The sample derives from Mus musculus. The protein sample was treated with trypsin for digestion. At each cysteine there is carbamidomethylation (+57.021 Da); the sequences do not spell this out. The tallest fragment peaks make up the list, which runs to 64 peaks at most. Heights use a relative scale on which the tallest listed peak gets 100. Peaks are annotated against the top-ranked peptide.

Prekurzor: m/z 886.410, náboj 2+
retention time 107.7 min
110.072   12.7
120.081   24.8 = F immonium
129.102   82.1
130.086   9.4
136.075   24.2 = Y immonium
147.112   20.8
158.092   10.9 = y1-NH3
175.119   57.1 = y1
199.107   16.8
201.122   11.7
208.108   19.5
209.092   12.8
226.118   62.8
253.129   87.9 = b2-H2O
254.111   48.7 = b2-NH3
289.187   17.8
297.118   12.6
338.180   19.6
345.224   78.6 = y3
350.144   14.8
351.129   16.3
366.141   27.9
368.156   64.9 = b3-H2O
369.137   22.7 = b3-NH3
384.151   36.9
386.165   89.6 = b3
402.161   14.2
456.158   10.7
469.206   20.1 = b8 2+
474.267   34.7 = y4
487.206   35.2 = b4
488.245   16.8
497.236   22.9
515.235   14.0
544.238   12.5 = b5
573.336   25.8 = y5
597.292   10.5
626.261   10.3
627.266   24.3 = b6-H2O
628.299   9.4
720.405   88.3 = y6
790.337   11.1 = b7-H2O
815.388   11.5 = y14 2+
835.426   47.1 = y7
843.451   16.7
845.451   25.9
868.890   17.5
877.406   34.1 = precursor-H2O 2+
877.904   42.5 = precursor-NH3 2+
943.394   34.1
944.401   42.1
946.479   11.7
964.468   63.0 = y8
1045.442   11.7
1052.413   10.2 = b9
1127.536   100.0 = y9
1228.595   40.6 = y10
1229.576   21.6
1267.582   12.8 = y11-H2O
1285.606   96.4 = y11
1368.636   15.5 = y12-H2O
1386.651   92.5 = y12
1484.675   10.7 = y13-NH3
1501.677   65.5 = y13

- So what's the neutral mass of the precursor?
  Mass (neutral) 1770.805 Da, computed as (m/z − 1.00728) × 2.

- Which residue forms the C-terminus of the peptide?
  R, arginine.

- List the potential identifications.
  (+27.99)-NKDTGTYEDFVEGLR
Estimated probability: 90%

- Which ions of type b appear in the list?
  b3, b4, b5, b8 and b9.

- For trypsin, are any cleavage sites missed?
  Cleavage was missed after K2, for a total of 1.

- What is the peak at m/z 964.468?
  That peak, m/z 964.468, is y8: the last 8 residues (EDFVEGLR), charge 1+.